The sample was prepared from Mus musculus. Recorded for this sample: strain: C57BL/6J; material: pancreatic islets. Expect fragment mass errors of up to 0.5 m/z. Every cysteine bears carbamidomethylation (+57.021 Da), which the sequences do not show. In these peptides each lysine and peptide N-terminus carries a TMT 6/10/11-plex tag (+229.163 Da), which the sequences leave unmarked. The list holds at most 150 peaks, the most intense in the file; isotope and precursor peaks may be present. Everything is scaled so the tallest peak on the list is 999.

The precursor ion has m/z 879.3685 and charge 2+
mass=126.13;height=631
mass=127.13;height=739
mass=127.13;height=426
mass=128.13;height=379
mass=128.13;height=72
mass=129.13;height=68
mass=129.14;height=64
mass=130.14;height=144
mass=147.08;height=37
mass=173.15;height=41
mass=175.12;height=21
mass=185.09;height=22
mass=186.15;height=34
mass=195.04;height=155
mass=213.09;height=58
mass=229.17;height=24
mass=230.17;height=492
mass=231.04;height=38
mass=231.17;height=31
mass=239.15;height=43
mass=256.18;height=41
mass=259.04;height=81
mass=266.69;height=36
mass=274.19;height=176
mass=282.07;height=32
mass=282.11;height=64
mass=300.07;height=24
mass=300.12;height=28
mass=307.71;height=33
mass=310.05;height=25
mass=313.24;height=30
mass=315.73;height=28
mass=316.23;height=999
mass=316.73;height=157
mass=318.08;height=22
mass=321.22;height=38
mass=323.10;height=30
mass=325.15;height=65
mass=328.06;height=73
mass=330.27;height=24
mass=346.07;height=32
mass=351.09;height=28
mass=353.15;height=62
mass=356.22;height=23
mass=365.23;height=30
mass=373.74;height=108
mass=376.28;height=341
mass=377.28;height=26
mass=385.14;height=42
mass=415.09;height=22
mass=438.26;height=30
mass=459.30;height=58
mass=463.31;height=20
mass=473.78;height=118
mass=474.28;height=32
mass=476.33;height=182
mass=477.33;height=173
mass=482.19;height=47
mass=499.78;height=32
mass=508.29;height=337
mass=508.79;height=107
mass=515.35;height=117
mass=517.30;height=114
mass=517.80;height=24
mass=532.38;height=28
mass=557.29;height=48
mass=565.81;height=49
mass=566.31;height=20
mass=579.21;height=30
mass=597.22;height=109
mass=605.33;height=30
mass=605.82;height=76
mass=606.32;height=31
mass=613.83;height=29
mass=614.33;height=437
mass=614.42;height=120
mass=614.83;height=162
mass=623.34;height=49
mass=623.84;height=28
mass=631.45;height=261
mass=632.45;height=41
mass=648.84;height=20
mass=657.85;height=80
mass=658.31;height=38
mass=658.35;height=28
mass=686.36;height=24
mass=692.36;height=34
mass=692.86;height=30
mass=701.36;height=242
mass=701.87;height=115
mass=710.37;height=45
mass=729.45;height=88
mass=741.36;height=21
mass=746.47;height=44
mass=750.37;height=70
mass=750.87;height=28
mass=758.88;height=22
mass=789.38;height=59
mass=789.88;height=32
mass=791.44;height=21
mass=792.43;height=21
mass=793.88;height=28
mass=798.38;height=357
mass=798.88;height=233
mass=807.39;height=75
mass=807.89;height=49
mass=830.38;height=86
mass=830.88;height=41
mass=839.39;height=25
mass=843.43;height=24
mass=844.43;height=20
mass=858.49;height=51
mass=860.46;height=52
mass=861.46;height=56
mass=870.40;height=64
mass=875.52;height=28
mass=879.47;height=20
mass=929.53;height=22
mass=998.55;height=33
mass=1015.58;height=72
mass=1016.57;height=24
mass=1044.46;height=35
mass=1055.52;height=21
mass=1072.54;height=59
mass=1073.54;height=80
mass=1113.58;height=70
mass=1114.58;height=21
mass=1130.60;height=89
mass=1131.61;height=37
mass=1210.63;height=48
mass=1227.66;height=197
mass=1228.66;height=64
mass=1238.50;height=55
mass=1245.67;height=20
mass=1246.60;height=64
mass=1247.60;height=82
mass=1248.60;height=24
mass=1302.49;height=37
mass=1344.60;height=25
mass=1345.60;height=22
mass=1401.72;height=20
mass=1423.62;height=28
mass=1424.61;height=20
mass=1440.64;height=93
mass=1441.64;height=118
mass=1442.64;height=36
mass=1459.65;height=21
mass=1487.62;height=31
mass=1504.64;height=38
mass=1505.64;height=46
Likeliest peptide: not identified